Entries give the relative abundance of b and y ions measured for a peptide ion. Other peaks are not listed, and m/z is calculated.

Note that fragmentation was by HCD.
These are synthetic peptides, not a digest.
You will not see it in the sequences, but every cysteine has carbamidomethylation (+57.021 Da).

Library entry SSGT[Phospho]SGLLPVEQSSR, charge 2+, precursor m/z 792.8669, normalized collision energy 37
m/z 802.405 intensité 100 [y7]
m/z 915.489 intensité 26 [y8]
m/z 1085.595 intensité 16 [y10]
m/z 175.119 intensité 8 [y1]
m/z 477.242 intensité 8 [y4]
m/z 1028.573 intensité 8 [y9]
m/z 606.284 intensité 6 [y5]
m/z 1172.627 intensité 6 [y11]
m/z 349.183 intensité 4 [y3]
m/z 175.071 intensité 3 [b2]
m/z 262.151 intensité 3 [y2]
m/z 401.706 intensité 3 [y7^2]
m/z 705.353 intensité 3 [y6]

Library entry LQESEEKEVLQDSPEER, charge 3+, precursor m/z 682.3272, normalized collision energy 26
m/z 902.416 intensité 100 [y15^2]
m/z 242.150 intensité 49 [b2]
m/z 732.316 intensité 38 [y6]
m/z 837.894 intensité 32 [y14^2]
m/z 860.374 intensité 31 [y7]
m/z 617.289 intensité 28 [y5]
m/z 973.447 intensité 23 [b8]
m/z 530.257 intensité 19 [y4]
m/z 1072.516 intensité 19 [b9]
m/z 371.193 intensité 9 [b3]
m/z 487.227 intensité 8 [b8^2]
m/z 729.857 intensité 7 [y12^2]
m/z 304.162 intensité 6 [y2]
m/z 665.336 intensité 6 [y11^2]
m/z 794.378 intensité 6 [y13^2]
m/z 966.445 intensité 6 [y16^2]
m/z 265.632 intensité 5 [y4^2]
m/z 430.691 intensité 5 [y7^2]
m/z 536.767 intensité 5 [y9^2]
m/z 1185.600 intensité 5 [b10]
m/z 1201.570 intensité 5 [y10]
m/z 175.119 intensité 4 [y1]
m/z 593.304 intensité 3 [b10^2]
m/z 657.333 intensité 3 [b11^2]
m/z 714.846 intensité 3 [b12^2]
m/z 309.148 intensité 2 [y5^2]
m/z 716.310 intensité 2 [b6]
m/z 433.204 intensité 1 [y3]
m/z 458.225 intensité 1 [b4]
m/z 587.267 intensité 1 [b5]

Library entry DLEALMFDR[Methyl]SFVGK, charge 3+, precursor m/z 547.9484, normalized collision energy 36
m/z 204.134 intensité 100 [y2]
m/z 229.118 intensité 69 [b2]
m/z 1100.556 intensité 61 [y9]
m/z 969.515 intensité 59 [y8]
m/z 550.781 intensité 50 [y9^2]
m/z 147.113 intensité 32 [y1]
m/z 485.261 intensité 31 [y8^2]
m/z 607.324 intensité 30 [y10^2]
m/z 822.447 intensité 26 [y7]
m/z 303.203 intensité 13 [y3]
m/z 358.161 intensité 11 [b3]
m/z 642.842 intensité 11 [y11^2]
m/z 1213.640 intensité 10 [y10]
m/z 707.363 intensité 8 [y12^2]

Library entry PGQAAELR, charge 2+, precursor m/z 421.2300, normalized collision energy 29
m/z 744.400 intensité 100 [y7]
m/z 559.320 intensité 44 [y5]
m/z 155.081 intensité 32 [b2]
m/z 687.378 intensité 30 [y6]
m/z 288.203 intensité 22 [y2]
m/z 283.140 intensité 21 [b3]
m/z 488.283 intensité 19 [y4]
m/z 175.119 intensité 16 [y1]
m/z 354.177 intensité 5 [b4]
m/z 417.246 intensité 5 [y3]

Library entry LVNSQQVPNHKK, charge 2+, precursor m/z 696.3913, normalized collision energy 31
m/z 623.362 intensité 100 [y5]
m/z 590.315 intensité 44 [y10^2]
m/z 1179.623 intensité 34 [y10]
m/z 213.160 intensité 26 [b2]
m/z 1065.580 intensité 22 [y9]
m/z 722.431 intensité 21 [y6]
m/z 850.489 intensité 19 [y7]
m/z 670.352 intensité 17 [b6]
m/z 327.203 intensité 16 [b3]
m/z 769.420 intensité 13 [b7]
m/z 412.267 intensité 11 [y3]
m/z 533.294 intensité 10 [y9^2]
m/z 978.548 intensité 8 [y8]
m/z 275.208 intensité 7 [y2]
m/z 542.293 intensité 7 [b5]
m/z 639.849 intensité 7 [y11^2]
m/z 147.113 intensité 6 [y1]
m/z 414.235 intensité 6 [b4]
m/z 489.778 intensité 4 [y8^2]

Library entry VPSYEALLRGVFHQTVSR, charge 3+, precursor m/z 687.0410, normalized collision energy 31
m/z 931.997 intensité 100 [y16^2]
m/z 980.524 intensité 45 [y17^2]
m/z 888.481 intensité 39 [y15^2]
m/z 806.950 intensité 30 [y14^2]
m/z 742.428 intensité 24 [y13^2]
m/z 197.128 intensité 11 [b2]
m/z 706.910 intensité 8 [y12^2]
m/z 590.326 intensité 7 [y5]
m/z 650.368 intensité 7 [y11^2]
m/z 364.196 intensité 4 [y6^2]
m/z 462.267 intensité 4 [y4]
m/z 175.119 intensité 3 [y1]
m/z 284.160 intensité 3 [b3]
m/z 874.453 intensité 3 [y7]
m/z 543.801 intensité 1 [b10^2]
m/z 593.826 intensité 1 [y10^2]
m/z 727.385 intensité 1 [y6]

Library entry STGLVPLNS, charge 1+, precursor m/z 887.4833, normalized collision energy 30
m/z 430.230 intensité 100 [y4]
m/z 359.193 intensité 26 [b4]
m/z 220.093 intensité 22 [y2]
m/z 246.108 intensité 8 [b3]
m/z 458.261 intensité 8 [b5]
m/z 529.298 intensité 6 [y5]
m/z 333.177 intensité 4 [y3]
m/z 189.087 intensité 1 [b2]

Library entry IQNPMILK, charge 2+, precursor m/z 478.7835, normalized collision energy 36
m/z 601.374 intensité 100 [y5]
m/z 242.150 intensité 55 [b2]
m/z 715.417 intensité 54 [y6]
m/z 147.113 intensité 53 [y1]
m/z 260.197 intensité 48 [y2]
m/z 373.281 intensité 38 [y3]
m/z 504.321 intensité 18 [y4]
m/z 843.476 intensité 15 [y7]
m/z 301.191 intensité 13 [y5^2]
m/z 584.286 intensité 11 [b5]
m/z 356.193 intensité 10 [b3]

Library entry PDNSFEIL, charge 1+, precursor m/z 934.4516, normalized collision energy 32
m/z 327.130 intensité 100 [b3]
m/z 690.273 intensité 90 [b6]
m/z 414.162 intensité 67 [b4]
m/z 213.087 intensité 40 [b2]
m/z 561.230 intensité 25 [b5]
m/z 803.357 intensité 24 [b7]
m/z 245.186 intensité 7 [y2]